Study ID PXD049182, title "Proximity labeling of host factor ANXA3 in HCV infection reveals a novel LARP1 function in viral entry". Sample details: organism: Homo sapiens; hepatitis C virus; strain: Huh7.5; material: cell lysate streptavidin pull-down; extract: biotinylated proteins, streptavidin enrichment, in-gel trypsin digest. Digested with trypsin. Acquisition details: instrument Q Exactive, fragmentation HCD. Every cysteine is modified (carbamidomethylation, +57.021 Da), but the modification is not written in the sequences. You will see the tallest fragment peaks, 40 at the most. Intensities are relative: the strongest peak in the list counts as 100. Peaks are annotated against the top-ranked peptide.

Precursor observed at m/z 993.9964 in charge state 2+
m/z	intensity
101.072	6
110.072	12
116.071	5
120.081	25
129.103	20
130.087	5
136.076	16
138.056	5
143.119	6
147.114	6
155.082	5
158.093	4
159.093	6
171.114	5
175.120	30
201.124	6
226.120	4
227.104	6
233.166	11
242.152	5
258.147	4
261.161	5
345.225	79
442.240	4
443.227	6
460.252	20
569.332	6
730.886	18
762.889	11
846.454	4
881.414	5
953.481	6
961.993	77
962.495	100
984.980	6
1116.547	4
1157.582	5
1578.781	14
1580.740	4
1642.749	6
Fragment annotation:
ion	m/z
y_1 +R	175.120
y_3 +GI	345.225
y_4 +N[Deamidated]	460.252
y_7 +SWI	846.454
y_12++	762.889
b_2 +FL	261.161
b_7	881.414
b_13	1642.749
y_1-NH3	158.093
y_4-H2O	442.240
y_4-NH3	443.227
y_12-CH4SO++	730.886
a_2	233.166
prec-CH4SO++	961.993
prec-H2O++	984.980
imm. F	120.081
imm. W	159.093
prec-CH4SO++ M+1	962.495
ID: FLSDFRDLM[Oxidation]SWIN[Deamidated]GIR (confidence 90%)
Chemical formula: C90H135N23O26S
Explained intensity: 73%
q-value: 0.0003
Source protein: Spectrin alpha chain, non-erythrocytic 1 (SPTAN1, Q13813)
Location: 1344-1359
Measured neutral mass: 1985.978 Da